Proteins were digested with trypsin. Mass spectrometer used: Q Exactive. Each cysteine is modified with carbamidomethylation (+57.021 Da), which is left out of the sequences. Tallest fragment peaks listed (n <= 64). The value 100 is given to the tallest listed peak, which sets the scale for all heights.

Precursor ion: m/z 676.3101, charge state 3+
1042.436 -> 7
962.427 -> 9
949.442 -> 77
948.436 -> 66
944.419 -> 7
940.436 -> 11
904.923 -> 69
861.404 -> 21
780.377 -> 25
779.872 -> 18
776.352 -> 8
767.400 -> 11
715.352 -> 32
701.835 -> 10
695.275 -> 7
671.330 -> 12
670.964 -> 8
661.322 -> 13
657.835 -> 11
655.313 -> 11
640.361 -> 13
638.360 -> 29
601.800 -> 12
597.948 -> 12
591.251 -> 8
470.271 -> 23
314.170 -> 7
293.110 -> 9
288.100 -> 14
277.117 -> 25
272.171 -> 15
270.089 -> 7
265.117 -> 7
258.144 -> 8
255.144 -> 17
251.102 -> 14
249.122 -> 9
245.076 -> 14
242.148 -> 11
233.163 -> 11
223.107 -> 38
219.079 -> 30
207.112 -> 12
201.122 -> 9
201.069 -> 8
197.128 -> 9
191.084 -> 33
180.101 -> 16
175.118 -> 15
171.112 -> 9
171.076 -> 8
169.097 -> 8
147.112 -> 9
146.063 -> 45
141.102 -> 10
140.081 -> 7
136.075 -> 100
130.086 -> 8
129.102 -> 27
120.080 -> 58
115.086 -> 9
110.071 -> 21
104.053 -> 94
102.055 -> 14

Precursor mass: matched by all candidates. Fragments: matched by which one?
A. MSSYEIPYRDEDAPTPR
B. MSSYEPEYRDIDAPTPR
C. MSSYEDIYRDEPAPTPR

C

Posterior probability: 0.99
Peak labels:
immonium E: 102.055
immonium M: 104.053
immonium Y: 136.075
internal PA-CO: 141.102
internal PA: 169.097
y1: 175.118
a2: 191.084
b2-H2O: 201.069
b2: 219.079
internal SY-CO: 223.107
internal ED: 245.076
internal SY: 251.102
y2-NH3: 255.144
internal YE-CO: 265.117
y2: 272.171
b3-H2O: 288.100
internal YE: 293.110
y4: 470.271
y6: 638.360
y11^2: 657.835
b11^2: 695.275
y12^2: 715.352
y7: 767.400
y13^2: 779.872
y13^2 iso1: 780.377
y14^2: 861.404
y15^2: 904.923
y16^2: 948.436